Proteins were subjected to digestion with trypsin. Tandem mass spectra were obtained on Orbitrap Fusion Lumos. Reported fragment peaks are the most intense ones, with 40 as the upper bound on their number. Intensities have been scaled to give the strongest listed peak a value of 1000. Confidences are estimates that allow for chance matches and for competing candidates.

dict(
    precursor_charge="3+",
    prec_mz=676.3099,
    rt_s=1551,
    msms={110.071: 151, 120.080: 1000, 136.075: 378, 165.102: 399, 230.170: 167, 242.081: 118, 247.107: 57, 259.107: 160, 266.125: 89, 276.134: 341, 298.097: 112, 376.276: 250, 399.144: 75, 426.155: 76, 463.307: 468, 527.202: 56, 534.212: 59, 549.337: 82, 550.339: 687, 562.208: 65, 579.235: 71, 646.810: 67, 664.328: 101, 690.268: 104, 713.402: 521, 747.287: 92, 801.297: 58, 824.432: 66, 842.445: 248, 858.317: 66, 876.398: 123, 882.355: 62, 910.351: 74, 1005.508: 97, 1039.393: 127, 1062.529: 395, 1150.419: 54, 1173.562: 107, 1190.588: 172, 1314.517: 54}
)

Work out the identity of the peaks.
376.276 (y1 +K[TMT6plex]) | 463.307 (y2 +S) | 550.339 (y3 +S) | 713.402 (y4 +Y) | 842.445 (y5 +E) | 1005.508 (y6 +Y) | 1062.529 (y7 +G) | 1190.588 (y8 +Q) | 664.328 (y9(2+) +H) | 876.398 (y12(2+) +YTC[Carbamidomethyl]) | 276.134 (b2 +FQ) | 1314.517 (b10) | 824.432 (y5-18) | 1173.562 (y8-17) | 259.107 (b2-17) | 266.125 (int HQ) | 298.097 (int C[Carbamidomethyl]H) | 399.144 (int TC[Carbamidomethyl]H) | 426.155 (int C[Carbamidomethyl]HQ) | 527.202 (int TC[Carbamidomethyl]HQ) | 562.208 (int YTC[Carbamidomethyl]H) | 110.071 (immonium H) | 120.080 (immonium F) | 136.075 (immonium Y) | 230.170 (cleaved tag)

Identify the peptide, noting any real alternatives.
FQYTC[Carbamidomethyl]HQGYEYSSK[TMT6plex]
Match confidence: very high
Runners-up: nothing close

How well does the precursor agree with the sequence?
The calculated m/z comes out at 676.3104, for an error of -0.7 ppm.

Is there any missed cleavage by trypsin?
None were missed.